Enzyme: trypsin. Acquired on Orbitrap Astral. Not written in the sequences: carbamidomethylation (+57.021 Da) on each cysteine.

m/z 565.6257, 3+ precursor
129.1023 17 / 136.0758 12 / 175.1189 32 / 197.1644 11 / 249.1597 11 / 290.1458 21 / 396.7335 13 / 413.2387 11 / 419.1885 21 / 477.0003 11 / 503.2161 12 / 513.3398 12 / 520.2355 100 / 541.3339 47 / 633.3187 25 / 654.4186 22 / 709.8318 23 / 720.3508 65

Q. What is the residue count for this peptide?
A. Residues: 15.

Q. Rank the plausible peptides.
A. KIDAILSSM[+15.9949]SITEDR
Confidence: 99%

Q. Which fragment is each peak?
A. 175.12: y1, 290.15: y2, 419.19: y3, 520.24: y4, 633.32: y5, 720.35: y6, 541.33: b5, 654.42: b6, 513.34: a5, 413.24: IDAI internal

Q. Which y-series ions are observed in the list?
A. y1, y2, y3, y4, y5 and y6.

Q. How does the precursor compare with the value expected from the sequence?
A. Calculation gives m/z 565.6258, hence an error of -0.2 ppm.

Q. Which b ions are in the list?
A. b5 and b6.